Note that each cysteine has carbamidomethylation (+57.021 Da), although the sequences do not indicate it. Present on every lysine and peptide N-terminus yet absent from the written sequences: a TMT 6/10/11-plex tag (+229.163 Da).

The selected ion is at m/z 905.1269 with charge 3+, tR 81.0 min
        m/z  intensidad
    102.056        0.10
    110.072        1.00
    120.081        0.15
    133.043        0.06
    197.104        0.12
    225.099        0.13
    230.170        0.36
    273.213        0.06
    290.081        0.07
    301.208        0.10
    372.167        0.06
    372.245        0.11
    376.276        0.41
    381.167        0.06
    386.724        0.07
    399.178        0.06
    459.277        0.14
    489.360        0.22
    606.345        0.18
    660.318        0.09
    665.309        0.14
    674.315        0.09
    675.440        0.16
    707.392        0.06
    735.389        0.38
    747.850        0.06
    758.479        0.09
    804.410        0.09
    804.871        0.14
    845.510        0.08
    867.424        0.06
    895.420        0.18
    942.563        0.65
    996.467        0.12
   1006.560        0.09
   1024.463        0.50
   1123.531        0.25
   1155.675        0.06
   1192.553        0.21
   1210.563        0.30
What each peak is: 102.06 = imm E; 110.07 = imm H; 120.08 = imm F; 133.04 = imm C(cam); 197.10 = internal-SH-CO; 225.10 = internal-SH; 230.17 = tag ion; 273.21 = a1; 290.08 = internal-EC; 301.21 = b1; 372.17 = internal-SHF; 372.25 = b2; 376.28 = y1; 399.18 = internal-HFN; 459.28 = b3; 489.36 = y2; 606.35 = b4; 665.31 = b10-H2O++; 674.32 = b10++; 675.44 = y3; 707.39 = a5; 735.39 = b5; 747.85 = b11++; 758.48 = y4-CH4SO; 804.87 = b12++; 845.51 = y5-CH4SO; 867.42 = a6; 895.42 = b6; 942.56 = y6-CH4SO; 996.47 = a7; 1006.56 = y6; 1024.46 = b7; 1123.53 = b8; 1155.68 = y8-CH4SO; 1192.55 = b9-H2O; 1210.56 = b9
Suggested sequence: AASFECEVSHFNVPSM(+15.99)WLK [confident]
Modified residues: oxidation on M16
Elemental formula: C117[13C]8H187N27[15N]2O34S2
Monoisotopic mass: 2712.3446 Da
Mass error: +5.3 ppm
Explained intensity: 96%
Observed mass: 2712.359 Da

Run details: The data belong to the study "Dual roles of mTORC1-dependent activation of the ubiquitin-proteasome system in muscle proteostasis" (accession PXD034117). This sample is of Mus musculus origin. Proteins were subjected to digestion with trypsin. Source instrument: Q Exactive HF.